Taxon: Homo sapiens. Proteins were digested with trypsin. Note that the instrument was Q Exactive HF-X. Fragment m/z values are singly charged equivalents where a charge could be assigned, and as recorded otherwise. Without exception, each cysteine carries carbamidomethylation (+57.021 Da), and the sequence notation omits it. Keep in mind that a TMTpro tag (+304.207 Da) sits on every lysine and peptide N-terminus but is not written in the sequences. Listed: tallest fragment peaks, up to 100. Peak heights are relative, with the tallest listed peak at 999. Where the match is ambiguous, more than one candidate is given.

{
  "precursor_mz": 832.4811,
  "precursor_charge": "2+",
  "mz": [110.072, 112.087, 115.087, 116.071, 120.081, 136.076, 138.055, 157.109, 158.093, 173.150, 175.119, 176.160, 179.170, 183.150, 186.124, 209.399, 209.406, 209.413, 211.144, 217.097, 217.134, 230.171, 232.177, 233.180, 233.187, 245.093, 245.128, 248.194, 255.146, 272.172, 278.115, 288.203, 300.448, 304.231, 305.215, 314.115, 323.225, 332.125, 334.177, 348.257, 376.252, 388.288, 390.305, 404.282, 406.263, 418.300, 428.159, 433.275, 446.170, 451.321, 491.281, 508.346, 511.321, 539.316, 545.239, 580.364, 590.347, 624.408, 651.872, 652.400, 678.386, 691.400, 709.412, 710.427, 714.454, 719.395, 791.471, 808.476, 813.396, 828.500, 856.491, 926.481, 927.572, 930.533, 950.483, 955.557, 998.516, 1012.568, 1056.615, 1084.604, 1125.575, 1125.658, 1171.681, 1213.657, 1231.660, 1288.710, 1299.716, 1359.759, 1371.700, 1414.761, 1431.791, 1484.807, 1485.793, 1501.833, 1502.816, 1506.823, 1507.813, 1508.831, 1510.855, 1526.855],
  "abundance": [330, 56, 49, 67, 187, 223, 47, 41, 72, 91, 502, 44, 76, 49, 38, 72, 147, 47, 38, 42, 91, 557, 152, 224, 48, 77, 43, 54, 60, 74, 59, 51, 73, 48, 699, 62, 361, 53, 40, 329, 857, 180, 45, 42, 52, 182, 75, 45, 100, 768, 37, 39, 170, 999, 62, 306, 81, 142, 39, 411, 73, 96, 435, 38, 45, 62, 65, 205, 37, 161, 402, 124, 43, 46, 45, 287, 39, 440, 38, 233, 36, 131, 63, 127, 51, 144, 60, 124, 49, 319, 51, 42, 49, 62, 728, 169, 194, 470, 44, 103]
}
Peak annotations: 539.316 -> b2; 376.252 -> b1; 451.321 -> y1; 305.215 -> whole tag; 1012.568 -> y6; 652.400 -> b3; 856.491 -> b5; 348.257 -> a1; 580.364 -> y2; 955.557 -> b6; 1084.604 -> b7; 136.076 -> Y immonium; 808.476 -> y4; 120.081 -> F immonium; 511.321 -> a2; 828.500 -> a5; 1288.710 -> y8; 624.408 -> a3; 1125.658 -> y7; 1213.657 -> b8; 691.400 -> y3-H2O; 334.177 -> internal YIG
Match: AYIGFVEEK
Estimated probability: 99%
Modified residues: only the fixed ones
Molecular formula: C66[13C]14H124N12[15N]4O21
Monoisotopic mass: 1662.9478 Da
Precursor mass error: -0.1 ppm
Intensity explained: 46%
Cleavages seen: 7 of 8
From protein: PDZ and LIM domain protein 5 (PDLIM5, Q96HC4)
Species: Homo sapiens
Peptide ends: one end was not made by the enzyme
Residues whose order the peaks leave open: G4-F5